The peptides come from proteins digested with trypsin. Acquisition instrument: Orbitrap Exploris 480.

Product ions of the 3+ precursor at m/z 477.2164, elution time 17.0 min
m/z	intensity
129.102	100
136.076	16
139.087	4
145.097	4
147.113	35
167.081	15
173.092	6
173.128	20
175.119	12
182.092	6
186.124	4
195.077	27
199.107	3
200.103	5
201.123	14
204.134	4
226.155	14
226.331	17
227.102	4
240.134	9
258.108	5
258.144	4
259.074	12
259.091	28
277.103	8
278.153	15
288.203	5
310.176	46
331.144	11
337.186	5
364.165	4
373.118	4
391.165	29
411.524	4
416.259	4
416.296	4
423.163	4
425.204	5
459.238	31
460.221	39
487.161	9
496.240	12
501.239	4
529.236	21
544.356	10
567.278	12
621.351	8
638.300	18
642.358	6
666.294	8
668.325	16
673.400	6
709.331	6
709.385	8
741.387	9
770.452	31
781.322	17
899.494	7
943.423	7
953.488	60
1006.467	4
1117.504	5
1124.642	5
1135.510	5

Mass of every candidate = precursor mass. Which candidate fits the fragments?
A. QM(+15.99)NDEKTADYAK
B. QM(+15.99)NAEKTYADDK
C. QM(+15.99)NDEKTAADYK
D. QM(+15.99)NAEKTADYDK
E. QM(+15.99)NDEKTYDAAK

(C)
The b and y ion matches total 4 for A, 1 for B, 6 for C, 2 for D and 4 for E.

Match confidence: 90%
Annotation:
129.102 y1-H2O
136.076 imm. Y
147.113 y1
259.074 b2-NH3
310.176 y2
373.118 b3-NH3
425.204 y3
487.161 b4-H2O
496.240 y4
567.278 y5
668.325 y6